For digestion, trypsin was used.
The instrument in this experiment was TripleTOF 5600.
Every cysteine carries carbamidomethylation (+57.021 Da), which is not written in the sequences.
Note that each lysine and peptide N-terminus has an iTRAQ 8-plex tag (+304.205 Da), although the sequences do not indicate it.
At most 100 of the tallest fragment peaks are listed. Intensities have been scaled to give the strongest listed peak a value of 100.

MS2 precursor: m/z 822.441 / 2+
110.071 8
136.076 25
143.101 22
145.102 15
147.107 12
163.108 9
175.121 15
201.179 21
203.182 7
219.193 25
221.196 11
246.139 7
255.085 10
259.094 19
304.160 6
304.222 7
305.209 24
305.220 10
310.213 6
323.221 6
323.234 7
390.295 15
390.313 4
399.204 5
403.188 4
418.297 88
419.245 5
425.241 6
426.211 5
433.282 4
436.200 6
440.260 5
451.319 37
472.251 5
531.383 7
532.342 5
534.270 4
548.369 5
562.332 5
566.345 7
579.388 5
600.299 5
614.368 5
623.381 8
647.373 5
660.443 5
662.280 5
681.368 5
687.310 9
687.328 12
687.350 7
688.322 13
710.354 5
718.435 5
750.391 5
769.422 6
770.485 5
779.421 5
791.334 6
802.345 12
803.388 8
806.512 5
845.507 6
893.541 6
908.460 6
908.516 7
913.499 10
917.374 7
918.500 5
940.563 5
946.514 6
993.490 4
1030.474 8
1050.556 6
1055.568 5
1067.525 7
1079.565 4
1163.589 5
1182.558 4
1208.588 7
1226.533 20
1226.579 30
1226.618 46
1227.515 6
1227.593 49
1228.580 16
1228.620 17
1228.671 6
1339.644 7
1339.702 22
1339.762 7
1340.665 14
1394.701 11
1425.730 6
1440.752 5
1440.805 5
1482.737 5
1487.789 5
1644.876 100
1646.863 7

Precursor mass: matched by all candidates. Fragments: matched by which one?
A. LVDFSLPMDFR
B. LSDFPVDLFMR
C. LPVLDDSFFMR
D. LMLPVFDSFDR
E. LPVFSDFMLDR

C - LPVLDDSFFMR. The b and y ions that match come to 3 for A, 3 for B, 8 for C, 3 for D and 5 for E.

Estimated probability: 99%
Peak labels:
mz,ion
418.30,b1
1226.58,y10
175.12,y1
390.30,a1
687.33,y5
802.35,y6
1030.47,y8
917.37,y7
1208.59,y10-H2O
436.20,y3-NH3
600.30,y4